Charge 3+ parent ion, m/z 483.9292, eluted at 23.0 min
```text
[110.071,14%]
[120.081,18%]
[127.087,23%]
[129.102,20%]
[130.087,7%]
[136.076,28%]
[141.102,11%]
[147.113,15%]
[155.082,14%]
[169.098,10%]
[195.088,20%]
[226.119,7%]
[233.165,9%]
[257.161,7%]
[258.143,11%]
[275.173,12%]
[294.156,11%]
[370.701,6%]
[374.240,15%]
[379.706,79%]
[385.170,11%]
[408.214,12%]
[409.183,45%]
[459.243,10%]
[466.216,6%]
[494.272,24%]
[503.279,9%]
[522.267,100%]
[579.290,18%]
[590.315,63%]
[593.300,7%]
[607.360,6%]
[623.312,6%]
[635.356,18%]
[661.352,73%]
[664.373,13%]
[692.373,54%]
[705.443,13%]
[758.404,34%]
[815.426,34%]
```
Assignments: y1 +K (147.113); y2 +Q (275.173); y3 +V (374.240); y4 +E (503.279); y5 +S (590.315); y6 +A (661.352); y7 +P (758.404); y7^2+ (379.706); y8 +G (815.426); y8^2+ (408.214); b2 +GH (195.088); b3 +V (294.156); b4 +D (409.183); b5 +L (522.267); b6 +L (635.356); b7 +G (692.373); y1-H2O (129.102); y1-NH3 (130.087); y2-H2O (257.161); y2-NH3 (258.143); y7-H2O^2+ (370.701); a5 (494.272); a6 (607.360); a7 (664.373); int(GP-CO) (127.087); int(PA-CO) (141.102); int(GP) (155.082); int(PA) (169.098); int(GPA) (226.119); int(PASE) (385.170); imm H (110.071)
Peptide: GHVDLLGPASEVQK
Probability: 0.99
Alternative assignments: none
PTMs: none
Theoretical neutral mass: 1448.7623 Da
Error: +2.4 ppm
Share of listed intensity explained: 87%
Species: Cellulophaga lytica
Measured neutral mass: 1448.766 Da
Stretches of unproven order: G1-H2

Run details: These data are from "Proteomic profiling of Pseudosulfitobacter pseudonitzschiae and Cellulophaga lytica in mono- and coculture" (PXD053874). Species listed for the study: Cellulophaga lytica and Pseudosulfitobacter pseudonitzschiae. Recorded for this sample: material: cells from agar colonies; medium: RMAR agar (1.2% agar). Protein cleavage by trypsin. The measurements used Orbitrap Exploris 480 as the mass spectrometer and HCD for fragmentation.